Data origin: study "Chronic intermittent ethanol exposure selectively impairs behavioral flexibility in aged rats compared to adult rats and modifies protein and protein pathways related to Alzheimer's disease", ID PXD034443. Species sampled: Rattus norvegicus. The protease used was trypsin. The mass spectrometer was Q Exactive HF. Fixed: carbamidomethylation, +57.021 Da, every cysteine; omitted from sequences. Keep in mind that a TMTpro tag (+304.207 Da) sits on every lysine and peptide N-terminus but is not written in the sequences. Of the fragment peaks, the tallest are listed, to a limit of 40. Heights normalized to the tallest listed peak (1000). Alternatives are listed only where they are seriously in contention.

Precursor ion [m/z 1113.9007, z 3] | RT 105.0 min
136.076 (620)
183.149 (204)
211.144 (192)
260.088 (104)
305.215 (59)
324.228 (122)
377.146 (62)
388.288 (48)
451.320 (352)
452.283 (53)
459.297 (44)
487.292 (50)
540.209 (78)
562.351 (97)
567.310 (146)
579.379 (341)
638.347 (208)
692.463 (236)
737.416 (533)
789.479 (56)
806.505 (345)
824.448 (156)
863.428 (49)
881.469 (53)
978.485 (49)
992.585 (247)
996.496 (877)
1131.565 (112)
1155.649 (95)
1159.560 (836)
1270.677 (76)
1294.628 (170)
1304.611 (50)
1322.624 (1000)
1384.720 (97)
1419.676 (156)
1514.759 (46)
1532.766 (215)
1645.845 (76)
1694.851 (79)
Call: FDAVSGDYYPIIYFNDYWNLQK
P(correct): 0.99
PTMs: only the fixed ones; Chemical formula: C148[13C]14H225N29[15N]4O43; Calculated monoisotopic mass: 3338.6785 Da; Error: +0.5 ppm; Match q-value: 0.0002; Taxon: Rattus norvegicus; Precursor neutral mass: 3338.680 Da; Stretches of unproven order: Y13-F14
Annotation:
Imm-Y: 136.076
int. PI-CO: 183.149
int. PI: 211.144
int. SGD: 260.088
tag ion: 305.215
int. PII: 324.228
int. FND: 377.146
y_1: 451.320
b_1: 452.283
int. YPII: 487.292
int. YFND: 540.209
y_2-NH3: 562.351
b_2: 567.310
y_2: 579.379
b_3: 638.347
y_3: 692.463
b_4: 737.416
y_4-NH3: 789.479
y_4: 806.505
b_5: 824.448
b_6: 881.469
b_7-H2O: 978.485
y_5: 992.585
b_7: 996.496
a_8: 1131.565
y_6: 1155.649
b_8: 1159.560
y_7: 1270.677
a_9: 1294.628
b_9-H2O: 1304.611
b_9: 1322.624
y_8: 1384.720
b_10: 1419.676
b_11-H2O: 1514.759
b_11: 1532.766
b_12: 1645.845
y_10: 1694.851